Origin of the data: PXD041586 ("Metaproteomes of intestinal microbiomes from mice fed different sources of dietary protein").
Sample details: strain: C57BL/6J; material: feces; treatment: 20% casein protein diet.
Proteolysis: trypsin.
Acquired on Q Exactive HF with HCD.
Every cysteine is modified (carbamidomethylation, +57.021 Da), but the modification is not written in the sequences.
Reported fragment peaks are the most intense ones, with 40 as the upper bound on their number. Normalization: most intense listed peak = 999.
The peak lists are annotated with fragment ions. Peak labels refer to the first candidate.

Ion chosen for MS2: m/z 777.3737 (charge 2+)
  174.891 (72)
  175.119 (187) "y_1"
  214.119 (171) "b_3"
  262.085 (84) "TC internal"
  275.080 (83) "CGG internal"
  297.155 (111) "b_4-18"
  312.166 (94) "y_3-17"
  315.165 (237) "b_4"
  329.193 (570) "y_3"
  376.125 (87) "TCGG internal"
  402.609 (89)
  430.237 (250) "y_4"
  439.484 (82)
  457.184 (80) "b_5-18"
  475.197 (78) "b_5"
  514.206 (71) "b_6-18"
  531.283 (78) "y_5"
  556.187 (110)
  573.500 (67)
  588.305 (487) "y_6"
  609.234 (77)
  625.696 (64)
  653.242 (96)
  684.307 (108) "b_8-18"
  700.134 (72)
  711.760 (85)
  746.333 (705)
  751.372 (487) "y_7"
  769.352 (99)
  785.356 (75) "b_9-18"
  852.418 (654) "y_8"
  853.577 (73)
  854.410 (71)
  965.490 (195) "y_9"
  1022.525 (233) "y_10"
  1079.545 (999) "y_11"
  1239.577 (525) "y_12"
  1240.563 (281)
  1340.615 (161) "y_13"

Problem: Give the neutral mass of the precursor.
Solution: The calculation (m/z − 1.00728) × 2 returns 1552.733 Da.

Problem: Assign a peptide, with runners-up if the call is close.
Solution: GGVTCGGLTYGTTPGR
How sure: 0.99

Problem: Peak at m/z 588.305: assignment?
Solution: The peak at m/z 588.305 comes from y_6, that is, the last 6 residues (GTTPGR), charge 1+.